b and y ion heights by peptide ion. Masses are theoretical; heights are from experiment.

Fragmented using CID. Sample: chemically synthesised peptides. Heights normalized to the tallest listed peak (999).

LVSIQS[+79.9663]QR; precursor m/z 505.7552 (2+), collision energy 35
175.12	30	y(1)
213.16	310	b(2)
300.19	80	b(3)
303.18	80	y(2)
399.68	240	y(6)^2
413.28	50	b(4)
449.21	50	y(7)^2
470.18	140	y(3)
541.33	50	b(5)
598.23	130	y(4)
711.32	70	y(5)
798.35	999	y(6)
897.42	20	y(7)

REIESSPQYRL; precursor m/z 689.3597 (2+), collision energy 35
286.15	67	b(2)
425.72	133	y(7)^2
490.25	133	y(8)^2
528.28	533	b(4)
611.31	133	y(10)^2
615.31	266	b(5)
623.81	999	b(10)^2
676.38	400	y(5)
702.34	266	b(6)
763.41	133	y(6)
850.44	533	y(7)
927.45	400	b(8)
979.48	133	y(8)
1090.52	200	b(9)
1092.57	200	y(9)
1221.61	200	y(10)

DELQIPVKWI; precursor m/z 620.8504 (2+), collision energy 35
245.08	50	b(2)
318.18	200	y(2)
358.16	80	b(3)
446.28	160	y(3)
462.26	10	b(8)^2
486.22	190	b(4)
498.82	120	y(8)^2
545.34	130	y(4)
555.30	320	b(9)^2
599.30	999	b(5)
642.40	929	y(5)
696.36	20	b(6)
755.48	160	y(6)
795.42	150	b(7)
883.54	50	y(7)
923.52	180	b(8)
996.62	30	y(8)
1109.60	200	b(9)

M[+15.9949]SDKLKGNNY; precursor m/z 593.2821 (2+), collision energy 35
182.08	111	y(1)
235.07	389	b(2)
296.12	389	y(2)
350.10	555	b(3)
410.17	55	y(3)
418.73	111	y(7)^2
445.72	278	b(8)^2
467.19	333	y(4)
476.25	333	y(8)^2
478.20	389	b(4)
502.75	999	b(9)^2
519.76	166	y(9)^2
708.37	611	y(6)
719.38	721	b(6)
776.40	111	b(7)
836.46	611	y(7)
890.44	278	b(8)
951.49	278	y(8)
1004.48	111	b(9)
1038.52	55	y(9)

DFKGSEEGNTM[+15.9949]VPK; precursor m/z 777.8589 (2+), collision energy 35
244.17	134	y(2)
343.23	31	y(3)
391.20	21	b(3)
448.22	51	b(4)
490.27	21	y(4)
535.25	31	b(5)
591.32	41	y(5)
606.75	21	b(11)^2
646.81	350	y(12)^2
664.29	93	b(6)
705.36	31	y(6)
720.35	999	y(13)^2
762.38	216	y(7)
793.34	51	b(7)
850.36	10	b(8)
891.42	175	y(8)
964.40	21	b(9)
1020.47	113	y(9)
1065.45	21	b(10)
1107.50	113	y(10)
1164.52	598	y(11)
1212.48	41	b(11)
1292.62	21	y(12)
1311.55	268	b(12)

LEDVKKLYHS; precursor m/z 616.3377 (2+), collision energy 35
243.13	100	b(2)
357.21	20	b(6)^2
358.16	130	b(3)
388.23	60	y(6)^2
406.17	30	y(3)
413.76	120	b(7)^2
437.76	100	y(7)^2
457.23	70	b(4)
495.29	220	b(8)^2
519.26	70	y(4)
559.80	100	y(9)^2
563.82	999	b(9)^2
585.32	100	b(5)
647.35	150	y(5)
713.42	40	b(6)
775.45	130	y(6)
826.50	70	b(7)
874.51	90	y(7)
989.54	230	y(8)